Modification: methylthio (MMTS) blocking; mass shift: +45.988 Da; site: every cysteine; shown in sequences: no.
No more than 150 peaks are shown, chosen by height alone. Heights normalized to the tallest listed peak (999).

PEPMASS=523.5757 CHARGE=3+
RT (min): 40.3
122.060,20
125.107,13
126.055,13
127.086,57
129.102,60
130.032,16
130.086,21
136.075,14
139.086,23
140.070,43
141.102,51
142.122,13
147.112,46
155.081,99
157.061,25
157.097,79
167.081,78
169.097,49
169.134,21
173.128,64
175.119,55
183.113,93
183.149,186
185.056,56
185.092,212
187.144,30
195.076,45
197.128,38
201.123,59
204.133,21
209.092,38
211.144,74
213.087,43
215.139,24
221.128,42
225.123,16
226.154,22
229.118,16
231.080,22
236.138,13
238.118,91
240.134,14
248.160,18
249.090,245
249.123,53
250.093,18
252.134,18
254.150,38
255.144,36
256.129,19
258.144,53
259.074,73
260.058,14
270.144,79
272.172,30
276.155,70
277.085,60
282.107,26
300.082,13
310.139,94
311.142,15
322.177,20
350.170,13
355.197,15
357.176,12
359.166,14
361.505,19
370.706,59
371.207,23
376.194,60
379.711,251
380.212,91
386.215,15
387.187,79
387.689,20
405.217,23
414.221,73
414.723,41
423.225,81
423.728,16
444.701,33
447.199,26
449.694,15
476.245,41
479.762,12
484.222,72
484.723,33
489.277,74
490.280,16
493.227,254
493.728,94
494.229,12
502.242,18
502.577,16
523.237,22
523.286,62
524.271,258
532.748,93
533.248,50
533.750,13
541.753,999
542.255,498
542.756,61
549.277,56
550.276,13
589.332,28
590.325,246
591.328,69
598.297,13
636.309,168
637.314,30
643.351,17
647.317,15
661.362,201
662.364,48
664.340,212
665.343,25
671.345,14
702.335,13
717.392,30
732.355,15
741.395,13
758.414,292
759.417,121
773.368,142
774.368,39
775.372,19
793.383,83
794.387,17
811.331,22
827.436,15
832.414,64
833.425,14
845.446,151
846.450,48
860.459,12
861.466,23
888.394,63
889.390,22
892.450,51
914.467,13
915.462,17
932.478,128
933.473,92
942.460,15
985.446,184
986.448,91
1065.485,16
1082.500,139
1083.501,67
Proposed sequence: M(ox)EPLPPDHSYNPR (99%)
Elemental formula: C68H101N19O22S | Precursor error: -2.3 ppm | Bonds covered: 11 of 12 | Residues whose order the peaks leave open: M1-E2
Assignments:
* 136.075 = Y immonium
* 175.119 = y1
* 213.087 = b2-CH4SO
* 249.090 = a2
* 250.093 = a2 13C
* 255.144 = y2-NH3
* 259.074 = b2-H2O
* 272.172 = y2
* 277.085 = b2
* 310.139 = b3-CH4SO
* 311.142 = b3-CH4SO 13C
* 386.215 = y3
* 387.187 = y6++
* 387.689 = y6++ 13C
* 423.225 = b4-CH4SO
* 444.701 = y7++
* 447.199 = int. PPDH
* 484.222 = y8-H2O++
* 484.723 = y8-H2O++ 13C
* 493.227 = y8++
* 493.728 = y8++ 13C
* 494.229 = y8++ 13C2
* 502.242 = precursor-CH4SO+++
* 502.577 = precursor-CH4SO+++ 13C
* 532.748 = y9-H2O++
* 533.248 = y9-H2O++ 13C
* 533.750 = y9-H2O++ 13C2
* 541.753 = y9++
* 542.255 = y9++ 13C
* 542.756 = y9++ 13C2
* 549.277 = y4
* 550.276 = y4 13C
* 598.297 = y10++
* 636.309 = y5
* 637.314 = y5 13C
* 702.335 = y12-H2O++
* 732.355 = b7-CH4SO
* 773.368 = y6
* 774.368 = y6 13C
* 775.372 = y6 13C2
* 888.394 = y7
* 889.390 = y7 13C
* 985.446 = y8
* 986.448 = y8 13C
* 1082.500 = y9
* 1083.501 = y9 13C
Probably mixed in: LSSPATLNSR (2+, m/z 523.28): b2 201.123, y3 376.194, y4 489.277, y5 590.325, y6 661.362, y7 758.414, y8 845.446, y9 932.478

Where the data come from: The sample under study is from Marchantia polymorpha. Digestion protease: trypsin. Mass spectrometer: Orbitrap Exploris 480. Fragmentation method: HCD.